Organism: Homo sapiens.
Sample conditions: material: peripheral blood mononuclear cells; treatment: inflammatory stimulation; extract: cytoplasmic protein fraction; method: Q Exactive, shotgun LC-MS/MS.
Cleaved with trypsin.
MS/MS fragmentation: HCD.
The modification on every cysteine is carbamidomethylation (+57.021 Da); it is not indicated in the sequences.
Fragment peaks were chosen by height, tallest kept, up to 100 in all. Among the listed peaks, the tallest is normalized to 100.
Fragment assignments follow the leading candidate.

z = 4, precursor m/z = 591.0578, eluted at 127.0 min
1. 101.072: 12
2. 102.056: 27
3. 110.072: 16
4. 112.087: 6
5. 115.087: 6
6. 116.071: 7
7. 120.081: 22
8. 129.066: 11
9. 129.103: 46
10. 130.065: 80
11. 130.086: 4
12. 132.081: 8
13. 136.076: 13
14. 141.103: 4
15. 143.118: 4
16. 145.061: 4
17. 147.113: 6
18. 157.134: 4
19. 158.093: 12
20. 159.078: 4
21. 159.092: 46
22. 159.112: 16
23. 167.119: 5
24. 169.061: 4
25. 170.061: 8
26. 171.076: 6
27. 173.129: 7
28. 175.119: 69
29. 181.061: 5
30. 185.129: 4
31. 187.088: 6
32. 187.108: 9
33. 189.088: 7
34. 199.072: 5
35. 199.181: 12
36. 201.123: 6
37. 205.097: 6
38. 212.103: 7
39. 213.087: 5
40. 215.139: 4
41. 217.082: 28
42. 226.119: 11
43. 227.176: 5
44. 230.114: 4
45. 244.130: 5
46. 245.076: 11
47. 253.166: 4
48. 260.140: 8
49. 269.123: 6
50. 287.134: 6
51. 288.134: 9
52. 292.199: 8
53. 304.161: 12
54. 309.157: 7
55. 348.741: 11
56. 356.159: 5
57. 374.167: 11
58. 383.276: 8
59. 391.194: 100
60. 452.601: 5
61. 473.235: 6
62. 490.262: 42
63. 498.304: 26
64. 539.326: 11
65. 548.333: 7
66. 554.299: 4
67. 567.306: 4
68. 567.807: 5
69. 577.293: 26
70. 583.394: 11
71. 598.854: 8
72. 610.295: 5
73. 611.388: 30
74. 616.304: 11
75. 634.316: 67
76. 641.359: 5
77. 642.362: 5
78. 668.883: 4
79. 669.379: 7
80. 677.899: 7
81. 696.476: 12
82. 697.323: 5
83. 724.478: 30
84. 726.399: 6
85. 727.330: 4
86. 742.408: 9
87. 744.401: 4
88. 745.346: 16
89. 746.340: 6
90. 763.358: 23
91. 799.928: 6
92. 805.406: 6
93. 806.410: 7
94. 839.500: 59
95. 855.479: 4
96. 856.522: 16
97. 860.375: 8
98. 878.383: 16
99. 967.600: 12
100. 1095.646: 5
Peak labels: 175.119 (y1) | 304.161 (y2) | 391.194 (y3) | 490.262 (y4) | 577.293 (y5) | 634.316 (y6) | 763.358 (y7) | 878.383 (y8) | 227.176 (b2) | 383.276 (b3) | 498.304 (b4) | 611.388 (b5) | 724.478 (b6) | 839.500 (b7) | 967.600 (b8) | 1095.646 (b9) | 548.333 (b9^2+) | 598.854 (b10^2+) | 742.408 (b12^2+) | 799.928 (b13^2+) | 158.093 (y1-NH3) | 287.134 (y2-NH3) | 374.167 (y3-NH3) | 473.235 (y4-NH3) | 616.304 (y6-H2O) | 745.346 (y7-H2O) | 746.340 (y7-NH3) | 860.375 (y8-H2O) | 539.326 (b9-H2O^2+) | 199.181 (a2) | 583.394 (a5) | 696.476 (a6) | 145.061 (int. GS) | 159.112 (int. SV-CO) | 187.108 (int. SV) | 189.088 (int. TD-CO) | 199.072 (int. TD-H2O) | 212.103 (int. QT-H2O) | 217.082 (int. TD) | 230.114 (int. QT) | 244.130 (int. DK) | 245.076 (int. DE) | 260.140 (int. TW-CO) | 288.134 (int. TW) | 101.072 (immonium Q) | 102.056 (immonium E) | 112.087 (immonium R-NH3) | 159.092 (immonium W)
Peptide candidates:
  LLRDLIDKQTWTDEGSVSER (confidence 0.99)
Mods: none
Elemental formula: C101H165N29O36
Calculated mass: 2360.1972 Da
Precursor error: +2.1 ppm
Intensity explained: 66%
Protein: Endoplasmic reticulum aminopeptidase 1 (ERAP1, Q9NZ08)
Residues: 706-725
Order not shown by the fragments: W11-T12